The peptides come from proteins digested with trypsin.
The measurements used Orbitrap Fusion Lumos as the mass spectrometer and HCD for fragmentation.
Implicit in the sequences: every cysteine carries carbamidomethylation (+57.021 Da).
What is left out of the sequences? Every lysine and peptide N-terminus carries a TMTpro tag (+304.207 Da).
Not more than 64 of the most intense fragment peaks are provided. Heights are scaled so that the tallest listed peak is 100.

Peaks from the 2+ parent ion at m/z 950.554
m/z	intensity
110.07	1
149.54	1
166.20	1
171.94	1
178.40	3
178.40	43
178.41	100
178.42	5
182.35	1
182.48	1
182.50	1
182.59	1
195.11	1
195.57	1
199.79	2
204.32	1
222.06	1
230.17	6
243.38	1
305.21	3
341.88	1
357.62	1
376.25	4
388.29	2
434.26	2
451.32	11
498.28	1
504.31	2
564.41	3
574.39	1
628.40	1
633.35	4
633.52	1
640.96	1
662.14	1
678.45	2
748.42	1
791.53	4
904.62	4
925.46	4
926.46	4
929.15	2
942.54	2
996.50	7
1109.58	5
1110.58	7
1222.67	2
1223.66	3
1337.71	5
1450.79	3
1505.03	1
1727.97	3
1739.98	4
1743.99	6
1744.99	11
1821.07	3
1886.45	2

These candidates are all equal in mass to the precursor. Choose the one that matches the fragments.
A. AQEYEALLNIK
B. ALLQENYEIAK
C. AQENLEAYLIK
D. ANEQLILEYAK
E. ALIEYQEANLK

AQEYEALLNIK (A). Counting the matched b and y ions gives 12 for A, 2 for B, 5 for C, 2 for D and 5 for E.

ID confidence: 99%
Explained peaks: 451.32 is y(1)+; 996.50 is b(6)+; 1109.58 is b(7)+; 376.25 is b(1)+; 926.46 is b(5)+ 13C; 925.46 is b(5)+; 633.35 is b(3)+; 791.53 is y(4)+; 904.62 is y(5)+; 305.21 is cleaved tag; 564.41 is y(2)+; 678.45 is y(3)+; 1222.67 is b(8)+; 504.31 is b(2)+